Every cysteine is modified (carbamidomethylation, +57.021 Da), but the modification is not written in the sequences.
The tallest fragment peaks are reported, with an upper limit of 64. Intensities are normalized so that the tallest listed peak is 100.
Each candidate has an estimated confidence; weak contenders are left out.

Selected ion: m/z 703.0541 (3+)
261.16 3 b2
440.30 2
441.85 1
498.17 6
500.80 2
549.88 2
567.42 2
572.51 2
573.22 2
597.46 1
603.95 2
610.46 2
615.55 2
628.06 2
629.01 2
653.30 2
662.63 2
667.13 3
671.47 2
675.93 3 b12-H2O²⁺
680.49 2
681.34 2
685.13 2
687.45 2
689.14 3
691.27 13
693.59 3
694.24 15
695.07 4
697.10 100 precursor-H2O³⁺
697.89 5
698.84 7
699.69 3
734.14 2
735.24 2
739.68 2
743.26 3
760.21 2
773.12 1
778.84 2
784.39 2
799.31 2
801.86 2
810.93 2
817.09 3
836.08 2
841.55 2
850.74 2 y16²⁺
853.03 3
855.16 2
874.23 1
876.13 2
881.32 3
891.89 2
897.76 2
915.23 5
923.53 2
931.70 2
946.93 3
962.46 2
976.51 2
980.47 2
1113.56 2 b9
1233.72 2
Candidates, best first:
  IFFVNDTYLPSATPAPLLK | fairly confident
Formula: C102H155N21O27
Monoisotopic mass: 2106.1401 Da
Precursor error: +0.2 ppm
Precursor neutral mass: 2106.140 Da
Order not fixed by the main ion series: I1-F2, V4-L9, P10-K19

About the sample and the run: Digest: trypsin. Tandem mass spectra were obtained on LTQ Orbitrap. Low-resolution MS/MS; allow 0.5 m/z on fragment masses.